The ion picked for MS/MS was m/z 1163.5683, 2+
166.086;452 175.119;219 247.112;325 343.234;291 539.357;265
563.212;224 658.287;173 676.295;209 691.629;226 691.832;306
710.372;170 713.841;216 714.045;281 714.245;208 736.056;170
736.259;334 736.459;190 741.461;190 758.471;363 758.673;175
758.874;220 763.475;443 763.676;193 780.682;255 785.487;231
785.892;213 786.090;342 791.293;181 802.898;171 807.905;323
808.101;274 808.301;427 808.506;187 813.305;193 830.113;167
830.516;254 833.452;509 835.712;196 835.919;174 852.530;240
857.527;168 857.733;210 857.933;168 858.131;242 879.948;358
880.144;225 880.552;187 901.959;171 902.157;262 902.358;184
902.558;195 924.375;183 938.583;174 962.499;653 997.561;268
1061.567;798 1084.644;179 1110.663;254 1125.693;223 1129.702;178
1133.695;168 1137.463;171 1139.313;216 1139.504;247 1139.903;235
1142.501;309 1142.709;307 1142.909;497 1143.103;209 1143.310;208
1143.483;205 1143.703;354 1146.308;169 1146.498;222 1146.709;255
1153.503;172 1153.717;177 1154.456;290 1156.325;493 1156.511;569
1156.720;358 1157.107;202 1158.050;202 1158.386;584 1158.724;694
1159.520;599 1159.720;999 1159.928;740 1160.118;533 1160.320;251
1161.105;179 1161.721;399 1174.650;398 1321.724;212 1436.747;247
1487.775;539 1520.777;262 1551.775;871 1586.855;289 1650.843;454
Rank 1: VM(+15.99)SNDLVDDFIVEGDM(+15.99)LILR, probability 99%
Elemental formula: C100H164N24O35S2
Monoisotopic mass: 2325.1232 Da
Precursor mass error: -0.5 ppm
Share of listed intensity explained: 19%
Bond coverage: 11 of 19
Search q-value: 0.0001
Source protein: Transcription regulator LexA (lexA, P73722)
Species: Synechocystis sp.
Peaks accounted for: 175.119 y1 | 247.112 b2 | 563.212 b5 | 658.287 b6-H2O | 676.295 b6 | 833.452 y7 | 962.499 y8 | 1061.567 y9 | 1174.650 y10 | 1321.724 y11 | 1436.747 y12 | 1487.775 y13-CH4SO | 1551.775 y13 | 1650.843 y14

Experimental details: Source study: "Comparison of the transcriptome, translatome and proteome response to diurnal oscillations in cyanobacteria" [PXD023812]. Sample source (organism): Synechocystis sp. PCC 6803 substr. GT-I. The sample: strain: PCC 6803 substrain GT-I; material: cells; medium: BG-11; setting: turbidostat photobioreactor, artificial day-night light regime, 7% CO2. Enzyme used for proteolysis: trypsin. Instrument: Q Exactive HF (fragmentation by HCD).